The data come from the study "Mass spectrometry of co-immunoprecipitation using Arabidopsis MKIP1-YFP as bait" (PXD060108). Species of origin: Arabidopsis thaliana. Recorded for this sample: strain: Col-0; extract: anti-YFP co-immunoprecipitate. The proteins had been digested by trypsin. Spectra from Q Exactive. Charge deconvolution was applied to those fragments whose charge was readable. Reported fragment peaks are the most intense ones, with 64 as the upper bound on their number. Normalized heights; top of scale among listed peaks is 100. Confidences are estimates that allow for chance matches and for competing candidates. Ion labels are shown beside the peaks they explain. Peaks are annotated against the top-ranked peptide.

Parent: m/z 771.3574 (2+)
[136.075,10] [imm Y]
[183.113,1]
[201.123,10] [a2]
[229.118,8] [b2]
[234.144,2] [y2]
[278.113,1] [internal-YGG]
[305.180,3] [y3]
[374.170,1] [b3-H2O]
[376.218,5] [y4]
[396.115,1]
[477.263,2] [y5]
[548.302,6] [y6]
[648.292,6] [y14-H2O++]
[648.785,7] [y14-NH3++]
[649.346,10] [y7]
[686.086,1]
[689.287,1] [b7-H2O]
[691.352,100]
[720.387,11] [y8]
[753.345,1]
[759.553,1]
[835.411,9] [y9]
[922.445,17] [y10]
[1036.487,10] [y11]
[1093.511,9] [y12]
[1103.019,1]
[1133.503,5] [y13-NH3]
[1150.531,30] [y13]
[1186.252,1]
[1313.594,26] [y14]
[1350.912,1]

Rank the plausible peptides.
EVYGGNSDATATAASK
Reliability: almost certain

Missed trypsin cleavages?
Count: 0.

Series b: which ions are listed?
b2.

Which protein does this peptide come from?
Sucrose transport protein SUC2 (SUC2, Q39231), residues 307 to 322; the same sequence is also encoded elsewhere (other genes: 1).

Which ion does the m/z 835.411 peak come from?
m/z 835.411 represents y9, namely the last 9 residues (DATATAASK), charge 1+.